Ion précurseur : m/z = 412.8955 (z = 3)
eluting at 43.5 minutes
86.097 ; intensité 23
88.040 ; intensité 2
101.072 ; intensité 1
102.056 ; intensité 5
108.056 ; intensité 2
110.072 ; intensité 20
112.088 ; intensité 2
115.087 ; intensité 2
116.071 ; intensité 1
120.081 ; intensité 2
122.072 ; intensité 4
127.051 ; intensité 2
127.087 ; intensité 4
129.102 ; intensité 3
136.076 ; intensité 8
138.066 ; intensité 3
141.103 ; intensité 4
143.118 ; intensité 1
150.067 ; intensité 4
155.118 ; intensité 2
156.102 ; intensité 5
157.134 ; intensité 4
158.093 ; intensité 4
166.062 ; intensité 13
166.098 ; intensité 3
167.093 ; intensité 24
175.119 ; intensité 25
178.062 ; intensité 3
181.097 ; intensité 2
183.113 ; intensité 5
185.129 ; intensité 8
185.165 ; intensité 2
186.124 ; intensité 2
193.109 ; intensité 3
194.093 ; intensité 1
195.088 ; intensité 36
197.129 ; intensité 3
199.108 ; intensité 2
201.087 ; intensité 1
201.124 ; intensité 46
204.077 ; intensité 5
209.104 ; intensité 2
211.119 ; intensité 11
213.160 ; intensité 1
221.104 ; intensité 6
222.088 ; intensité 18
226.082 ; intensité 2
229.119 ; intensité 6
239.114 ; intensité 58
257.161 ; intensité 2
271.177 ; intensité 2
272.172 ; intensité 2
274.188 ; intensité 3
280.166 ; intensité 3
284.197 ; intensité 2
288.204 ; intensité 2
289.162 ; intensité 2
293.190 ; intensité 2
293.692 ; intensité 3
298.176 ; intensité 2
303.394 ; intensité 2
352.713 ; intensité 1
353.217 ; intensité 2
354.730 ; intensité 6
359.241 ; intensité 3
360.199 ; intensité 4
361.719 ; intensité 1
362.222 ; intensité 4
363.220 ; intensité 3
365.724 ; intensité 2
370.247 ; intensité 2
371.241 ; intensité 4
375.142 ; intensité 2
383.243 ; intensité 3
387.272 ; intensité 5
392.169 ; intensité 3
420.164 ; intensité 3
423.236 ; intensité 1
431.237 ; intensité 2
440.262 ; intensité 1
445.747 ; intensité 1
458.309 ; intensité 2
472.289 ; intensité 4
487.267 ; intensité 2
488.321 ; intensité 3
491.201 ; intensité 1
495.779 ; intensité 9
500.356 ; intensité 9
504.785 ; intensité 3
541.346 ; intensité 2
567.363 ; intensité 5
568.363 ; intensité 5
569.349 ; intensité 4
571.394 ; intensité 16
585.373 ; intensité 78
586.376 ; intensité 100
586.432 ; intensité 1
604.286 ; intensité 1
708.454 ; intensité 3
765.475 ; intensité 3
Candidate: DIENGHALIVR, 99%
Elemental formula: C53H89N17O17 | Intensity explained: 27% | Protein: Proline--tRNA ligase (proS, Q6LZD3) | Location: 343-353 | Protein's organism: Methanococcus maripaludis | Measured neutral mass: 1235.665 Da
Assignments: a2 (201.124); y1 (175.119); immonium L/I (86.097); immonium H (110.072); y5 (571.394); y4 (500.356); y9-H2O++ (495.779); y6++ (354.730); b2 (229.119); y3 (387.272); immonium E (102.056); y1-NH3 (158.093); y2 (274.188); y9++ (504.785); y7++ (383.243); y7 (765.475); y6 (708.454); a1 (88.040); immonium R-NH3 (112.088); y3-NH3 (370.247); y2-NH3 (257.161); y8++ (440.262)

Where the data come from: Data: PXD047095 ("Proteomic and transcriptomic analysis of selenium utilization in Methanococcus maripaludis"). Species sampled: Methanococcus maripaludis. Sample details: strain: JJ (DSM 2067); genome: CP026606; material: cells; medium: McSe medium. Protein cleavage by trypsin. Instrument: Q Exactive, HCD.